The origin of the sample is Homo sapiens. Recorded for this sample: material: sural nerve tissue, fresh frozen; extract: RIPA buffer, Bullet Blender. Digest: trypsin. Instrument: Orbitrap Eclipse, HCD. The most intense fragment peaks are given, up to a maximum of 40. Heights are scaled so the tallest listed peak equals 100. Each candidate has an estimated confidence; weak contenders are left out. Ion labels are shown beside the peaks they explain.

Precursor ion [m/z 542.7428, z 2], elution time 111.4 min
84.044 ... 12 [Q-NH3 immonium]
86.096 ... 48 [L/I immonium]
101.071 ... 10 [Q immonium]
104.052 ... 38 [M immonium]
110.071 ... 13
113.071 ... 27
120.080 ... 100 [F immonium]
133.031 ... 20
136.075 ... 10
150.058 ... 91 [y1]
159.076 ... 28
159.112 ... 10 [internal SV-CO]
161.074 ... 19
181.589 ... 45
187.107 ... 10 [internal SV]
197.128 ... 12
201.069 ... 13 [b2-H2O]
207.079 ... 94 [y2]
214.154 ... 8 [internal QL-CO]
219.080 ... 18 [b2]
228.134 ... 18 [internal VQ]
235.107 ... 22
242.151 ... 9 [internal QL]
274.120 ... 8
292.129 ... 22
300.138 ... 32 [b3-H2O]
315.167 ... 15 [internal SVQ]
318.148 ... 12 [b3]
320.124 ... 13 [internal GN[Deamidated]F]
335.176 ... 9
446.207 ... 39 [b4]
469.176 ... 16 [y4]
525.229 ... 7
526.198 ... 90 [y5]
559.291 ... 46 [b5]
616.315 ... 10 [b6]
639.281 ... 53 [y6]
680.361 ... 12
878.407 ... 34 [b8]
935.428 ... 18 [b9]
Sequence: MSVQLGN[Deamidated]FGM (confidence 0.95)
Elemental formula: C46H73N11O15S2
Error: -1.7 ppm
Matched intensity: 77%
Backbone bonds with an ion: 7 of 9
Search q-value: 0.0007
Precursor neutral mass: 1083.471 Da